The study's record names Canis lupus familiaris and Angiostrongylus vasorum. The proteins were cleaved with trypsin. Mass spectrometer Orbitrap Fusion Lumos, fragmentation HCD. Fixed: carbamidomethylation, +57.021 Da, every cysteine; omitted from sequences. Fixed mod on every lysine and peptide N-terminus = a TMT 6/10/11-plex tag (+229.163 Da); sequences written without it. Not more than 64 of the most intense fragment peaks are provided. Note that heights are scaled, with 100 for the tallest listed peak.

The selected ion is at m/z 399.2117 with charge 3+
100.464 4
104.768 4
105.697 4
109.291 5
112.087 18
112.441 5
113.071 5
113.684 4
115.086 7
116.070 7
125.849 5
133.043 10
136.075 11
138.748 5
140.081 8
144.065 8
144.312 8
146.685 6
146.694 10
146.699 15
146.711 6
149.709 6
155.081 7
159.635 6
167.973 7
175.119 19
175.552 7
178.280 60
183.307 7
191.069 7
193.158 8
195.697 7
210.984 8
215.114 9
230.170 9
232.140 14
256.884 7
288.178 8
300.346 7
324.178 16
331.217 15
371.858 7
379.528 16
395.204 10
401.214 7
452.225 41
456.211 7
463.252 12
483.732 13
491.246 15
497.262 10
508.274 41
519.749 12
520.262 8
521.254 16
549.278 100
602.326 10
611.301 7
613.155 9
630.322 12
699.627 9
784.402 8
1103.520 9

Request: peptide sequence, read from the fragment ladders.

Precursor at m/z 399.2117 and 3+, hence neutral mass 1194.613 Da.

y-ion series, C-terminus onward, starting at 19.018 (water plus a proton):
y1 175.119: +156.101 = R
y2 232.140: +57.021 = G
y3 395.204: +163.064 = Y
y4 452.225: +57.021 = G
y5 549.278: +97.053 = P
From the final y ion to the whole peptide (MH+): 646.34 = a stretch that the mass alone does not identify

b ladder as read from the N-terminus, with a proton (1.007) as the base:
b1 331.217: +330.210 = T with the terminal +229.16
b2 491.246: +160.029 = C(+57.02)

Given the precursor mass, the b ion at 491.246 and the y ion at 549.278 break bonds that are 156.10 apart: R

The sequence assigned to this spectrum is TCRPGYGR, and its computed mass is 1194.613 Da.

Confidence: high, 99%
Annotated peaks: 175.12 -> y1, 232.14 -> y2, 395.20 -> y3, 452.23 -> y4, 549.28 -> y5, 331.22 -> b1, 491.25 -> b2, 324.18 -> b3++, 401.21 -> b5++, 215.11 -> y2-NH3, 630.32 -> b3-NH3, 784.40 -> b5-NH3, 463.25 -> a2, 112.09 -> immonium R-NH3, 133.04 -> immonium C(cam), 136.08 -> immonium Y, 230.17 -> cleaved tag